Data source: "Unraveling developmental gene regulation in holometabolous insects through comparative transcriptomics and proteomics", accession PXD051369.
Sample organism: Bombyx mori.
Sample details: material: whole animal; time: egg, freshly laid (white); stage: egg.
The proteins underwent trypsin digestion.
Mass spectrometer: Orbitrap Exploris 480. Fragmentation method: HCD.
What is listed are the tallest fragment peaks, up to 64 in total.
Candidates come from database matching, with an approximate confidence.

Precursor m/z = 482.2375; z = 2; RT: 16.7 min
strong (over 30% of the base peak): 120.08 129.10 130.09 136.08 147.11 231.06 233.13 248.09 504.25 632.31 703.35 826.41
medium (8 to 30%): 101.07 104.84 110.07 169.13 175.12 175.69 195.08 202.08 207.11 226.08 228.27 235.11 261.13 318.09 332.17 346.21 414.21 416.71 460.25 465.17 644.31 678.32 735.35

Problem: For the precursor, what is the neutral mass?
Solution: 962.460 Da = 2 × (m/z − 1.00728).

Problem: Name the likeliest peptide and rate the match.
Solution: M[Oxidation]IAQSQNR, 95%

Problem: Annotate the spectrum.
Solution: 175.12 = y1; 504.25 = y4; 632.31 = y5; 703.35 = y6; 261.13 = b2; 332.17 = b3; 233.13 = a2; 101.07 = imm Q

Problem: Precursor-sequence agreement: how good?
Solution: m/z calculated: 482.2375. Resulting error: +0.1 ppm.

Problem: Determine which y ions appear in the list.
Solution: y1, y4, y5 and y6.